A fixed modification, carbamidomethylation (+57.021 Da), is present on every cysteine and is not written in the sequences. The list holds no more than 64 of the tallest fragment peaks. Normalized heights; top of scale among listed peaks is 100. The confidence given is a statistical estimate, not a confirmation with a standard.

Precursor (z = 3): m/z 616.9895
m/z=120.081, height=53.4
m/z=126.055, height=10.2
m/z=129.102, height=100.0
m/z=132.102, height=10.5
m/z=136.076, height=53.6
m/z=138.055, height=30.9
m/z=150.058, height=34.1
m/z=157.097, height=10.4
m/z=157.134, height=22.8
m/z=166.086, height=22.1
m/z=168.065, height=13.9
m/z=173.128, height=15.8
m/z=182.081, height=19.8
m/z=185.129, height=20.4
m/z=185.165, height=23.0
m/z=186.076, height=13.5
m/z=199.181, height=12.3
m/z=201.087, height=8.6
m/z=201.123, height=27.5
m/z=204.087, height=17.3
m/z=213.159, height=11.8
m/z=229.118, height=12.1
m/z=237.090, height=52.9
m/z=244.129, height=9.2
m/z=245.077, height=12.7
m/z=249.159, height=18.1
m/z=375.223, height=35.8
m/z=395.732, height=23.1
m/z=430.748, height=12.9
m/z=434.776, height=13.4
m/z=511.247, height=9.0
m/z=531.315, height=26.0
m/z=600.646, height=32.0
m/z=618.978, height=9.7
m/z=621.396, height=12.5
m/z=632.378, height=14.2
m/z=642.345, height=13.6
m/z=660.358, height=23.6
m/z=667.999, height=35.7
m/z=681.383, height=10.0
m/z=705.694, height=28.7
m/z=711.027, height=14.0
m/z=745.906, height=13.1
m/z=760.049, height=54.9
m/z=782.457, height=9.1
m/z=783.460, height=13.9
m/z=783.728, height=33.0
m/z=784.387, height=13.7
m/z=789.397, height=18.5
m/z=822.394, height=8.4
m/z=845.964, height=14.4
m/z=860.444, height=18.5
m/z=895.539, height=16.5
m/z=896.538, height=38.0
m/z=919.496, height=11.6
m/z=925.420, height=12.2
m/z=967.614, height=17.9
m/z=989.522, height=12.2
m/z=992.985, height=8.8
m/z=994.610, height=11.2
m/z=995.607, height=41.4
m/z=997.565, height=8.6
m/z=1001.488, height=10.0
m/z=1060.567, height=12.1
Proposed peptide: KKIFDIDEAEEGVKDL (prob. 99%)
Modifications: none | Formula: C82H133N19O29 | Precursor mass error: -2.7 ppm | Bond coverage: 9 of 15 | Precursor neutral mass: 1847.947 Da | Order not shown by the fragments: I3-D5, I6-D7, G12-V13, K14-D15
Peak annotations: imm. F (120.081) | b2++ (129.102) | y1 (132.102) | y2-H2O (229.118) | y3 (375.223) | b7++ (430.748) | y5 (531.315) | b5 (632.378) | y6-H2O (642.345) | y6 (660.358) | y7 (789.397) | y8 (860.444) | b8 (989.522) | b9 (1060.567)

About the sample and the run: The sample comes from Homo sapiens. Experimental condition: strain: HEK 293T; extract: chymotrypsin digest. Peptides were produced with chymotrypsin as the protease. Spectra from Q Exactive, fragmentation method HCD.